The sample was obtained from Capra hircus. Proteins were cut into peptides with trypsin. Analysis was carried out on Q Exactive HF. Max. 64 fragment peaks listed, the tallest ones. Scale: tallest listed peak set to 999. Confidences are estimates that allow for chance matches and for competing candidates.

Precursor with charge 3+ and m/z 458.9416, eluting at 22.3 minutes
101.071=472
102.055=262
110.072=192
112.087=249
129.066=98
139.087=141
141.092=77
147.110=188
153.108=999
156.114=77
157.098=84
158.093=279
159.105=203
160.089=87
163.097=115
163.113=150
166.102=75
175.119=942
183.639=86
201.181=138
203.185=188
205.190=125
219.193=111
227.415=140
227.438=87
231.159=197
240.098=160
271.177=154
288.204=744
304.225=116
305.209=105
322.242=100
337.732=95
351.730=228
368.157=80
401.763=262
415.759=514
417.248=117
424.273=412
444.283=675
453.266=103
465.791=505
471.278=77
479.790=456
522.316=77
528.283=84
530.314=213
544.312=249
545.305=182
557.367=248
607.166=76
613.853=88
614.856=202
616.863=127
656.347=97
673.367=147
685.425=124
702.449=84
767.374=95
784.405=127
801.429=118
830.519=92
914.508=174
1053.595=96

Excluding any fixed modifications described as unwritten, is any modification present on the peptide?
Yes, record an iTRAQ 8-plex tag on the N-terminus.

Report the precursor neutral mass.
The expression (m/z − 1.00728) × 3 evaluates to 1373.803 Da.

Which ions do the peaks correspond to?
101.071 = imm. Q, 102.055 = imm. E, 112.087 = imm. R-NH3, 158.093 = y1-NH3, 175.119 = y1, 231.159 = b1^2+, 271.177 = y2-NH3, 288.204 = y2, 351.730 = b3^2+, 415.759 = b4^2+, 417.248 = y3, 453.266 = parent-NH3^3+, 471.278 = b5-NH3^2+, 479.790 = b5^2+, 528.283 = y4-NH3, 544.312 = b6^2+, 545.305 = y4, 557.367 = b2-NH3, 656.347 = y5-NH3, 673.367 = y5, 685.425 = b3-NH3, 702.449 = b3, 784.405 = y6-NH3, 801.429 = y6, 830.519 = b4, 914.508 = y7

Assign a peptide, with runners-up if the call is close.
[+304.2054]-RLQQQELR
Match probability: 99%